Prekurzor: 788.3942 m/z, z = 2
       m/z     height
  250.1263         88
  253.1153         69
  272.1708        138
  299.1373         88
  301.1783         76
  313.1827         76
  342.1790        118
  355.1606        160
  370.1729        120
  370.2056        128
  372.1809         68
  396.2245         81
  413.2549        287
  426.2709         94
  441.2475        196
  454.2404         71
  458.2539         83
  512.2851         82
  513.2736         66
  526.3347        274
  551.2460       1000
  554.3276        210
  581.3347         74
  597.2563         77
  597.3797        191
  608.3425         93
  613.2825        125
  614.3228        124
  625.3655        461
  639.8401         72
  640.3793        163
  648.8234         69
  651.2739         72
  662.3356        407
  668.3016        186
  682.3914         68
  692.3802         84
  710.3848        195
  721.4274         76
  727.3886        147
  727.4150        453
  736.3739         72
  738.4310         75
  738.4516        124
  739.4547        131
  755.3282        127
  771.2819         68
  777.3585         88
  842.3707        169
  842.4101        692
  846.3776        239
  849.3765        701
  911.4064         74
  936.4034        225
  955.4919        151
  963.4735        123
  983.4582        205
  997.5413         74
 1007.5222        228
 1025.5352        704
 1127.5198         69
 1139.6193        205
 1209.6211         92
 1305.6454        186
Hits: {"WLIINSPSNPSGGAY": "confident, 99%"}
Modifications: none | Backbone bonds with an ion: 7 of 14 | Species: Caulobacter vibrioides | Observed mass: 1574.774 Da
Annotated peaks: y2 253.1153; a2 272.1708; PSGGA internal 370.1729; b3 413.2549; b4 526.3347; y6 551.2460; b5 640.3793; b6-NH3 710.3848; b6 727.4150; y9 849.3765; y10 936.4034; a9 997.5413; b9-H2O 1007.5222; b9 1025.5352; b11 1209.6211; b13-H2O 1305.6454

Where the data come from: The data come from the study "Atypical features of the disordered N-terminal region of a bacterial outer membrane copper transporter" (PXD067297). Source species: Caulobacter vibrioides NA1000. Recorded for this sample: strain: NA1000; medium: PYE. The proteins underwent trypsin digestion. Acquisition instrument: timsTOF Pro.